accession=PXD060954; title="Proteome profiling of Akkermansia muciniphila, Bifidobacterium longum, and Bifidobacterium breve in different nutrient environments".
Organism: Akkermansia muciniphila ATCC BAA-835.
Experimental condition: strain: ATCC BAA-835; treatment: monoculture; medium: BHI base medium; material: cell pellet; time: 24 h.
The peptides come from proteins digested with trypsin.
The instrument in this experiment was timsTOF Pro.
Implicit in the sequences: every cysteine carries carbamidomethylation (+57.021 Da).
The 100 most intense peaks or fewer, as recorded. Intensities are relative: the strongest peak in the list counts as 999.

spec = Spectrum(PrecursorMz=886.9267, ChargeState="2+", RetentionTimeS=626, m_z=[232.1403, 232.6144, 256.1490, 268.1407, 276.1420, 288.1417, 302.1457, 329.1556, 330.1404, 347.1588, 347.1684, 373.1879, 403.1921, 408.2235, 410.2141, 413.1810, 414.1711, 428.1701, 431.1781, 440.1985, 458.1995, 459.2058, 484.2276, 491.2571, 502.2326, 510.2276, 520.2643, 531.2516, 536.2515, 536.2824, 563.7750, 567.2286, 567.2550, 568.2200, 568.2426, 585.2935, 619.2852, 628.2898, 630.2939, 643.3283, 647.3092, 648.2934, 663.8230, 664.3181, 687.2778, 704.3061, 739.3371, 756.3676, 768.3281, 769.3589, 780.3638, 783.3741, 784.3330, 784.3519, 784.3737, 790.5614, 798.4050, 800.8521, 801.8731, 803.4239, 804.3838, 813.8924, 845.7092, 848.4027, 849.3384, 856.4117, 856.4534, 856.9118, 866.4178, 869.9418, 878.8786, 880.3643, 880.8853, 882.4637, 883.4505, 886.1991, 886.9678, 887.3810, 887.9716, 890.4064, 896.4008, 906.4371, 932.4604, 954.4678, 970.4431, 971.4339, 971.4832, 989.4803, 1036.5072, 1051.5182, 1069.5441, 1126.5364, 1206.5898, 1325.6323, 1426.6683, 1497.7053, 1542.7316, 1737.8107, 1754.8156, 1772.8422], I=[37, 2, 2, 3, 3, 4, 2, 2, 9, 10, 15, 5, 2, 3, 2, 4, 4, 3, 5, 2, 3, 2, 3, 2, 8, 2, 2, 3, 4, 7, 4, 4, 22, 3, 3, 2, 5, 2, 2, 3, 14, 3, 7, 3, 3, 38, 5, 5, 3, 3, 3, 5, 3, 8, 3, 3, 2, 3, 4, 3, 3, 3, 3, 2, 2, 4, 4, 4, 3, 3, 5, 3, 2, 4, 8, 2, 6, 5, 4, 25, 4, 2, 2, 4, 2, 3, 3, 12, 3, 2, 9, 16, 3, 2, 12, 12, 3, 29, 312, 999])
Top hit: QFATAQHVSVHGYN(deam)GR (medium)
Peak assignments: 232.1403 y2, 329.1556 b3-H2O, 330.1404 b3-NH3, 347.1684 b3, 502.2326 b5-NH3, 510.2276 y4, 563.7750 y10++, 567.2550 y5, 619.2852 y11-NH3++, 630.2939 b6-NH3, 647.3092 b6, 687.2778 y6-NH3, 704.3061 y6, 813.8924 y15-H2O++, 866.4178 b8-NH3, 883.4505 b8, 890.4064 y8, 989.4803 y9, 1051.5182 b10-H2O, 1069.5441 b10, 1126.5364 y10, 1206.5898 b11, 1325.6323 y12, 1426.6683 b13, 1497.7053 y14, 1772.8422 prec